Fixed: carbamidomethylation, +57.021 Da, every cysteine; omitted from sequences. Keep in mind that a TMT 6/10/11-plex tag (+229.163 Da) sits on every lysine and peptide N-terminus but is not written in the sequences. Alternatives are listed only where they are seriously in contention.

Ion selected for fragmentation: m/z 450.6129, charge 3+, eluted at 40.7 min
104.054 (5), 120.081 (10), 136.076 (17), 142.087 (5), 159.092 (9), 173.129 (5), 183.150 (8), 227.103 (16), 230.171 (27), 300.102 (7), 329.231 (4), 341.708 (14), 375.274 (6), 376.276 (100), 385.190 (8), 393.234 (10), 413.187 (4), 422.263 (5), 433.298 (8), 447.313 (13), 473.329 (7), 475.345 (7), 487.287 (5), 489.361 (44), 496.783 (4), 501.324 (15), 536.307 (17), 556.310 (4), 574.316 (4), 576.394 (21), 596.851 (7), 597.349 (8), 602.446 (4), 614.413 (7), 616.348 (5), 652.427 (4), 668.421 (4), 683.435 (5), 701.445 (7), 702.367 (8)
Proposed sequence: TGIISLCK, 99%
Modifications: only the fixed ones; Elemental formula: C54[13C]8H110N12[15N]2O16S; Theoretical neutral mass: 1348.8154 Da; Precursor error: +1.1 ppm; Share of listed intensity explained: 39%; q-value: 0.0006; Measured neutral mass: 1348.817 Da
Peak assignments: 230.171 (whole tag), 376.276 (y1), 473.329 (a3), 501.324 (b3), 536.307 (y2), 614.413 (b4), 683.435 (b5-H2O), 701.445 (b5)

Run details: This one is from Rattus norvegicus. Conditions of this sample: material: adenohypophysis; multiplexed conditions: negative control and GnRH (gonadorelin) treated. Digestion: trypsin. The spectra come from Q Exactive HF, and fragmentation was by HCD.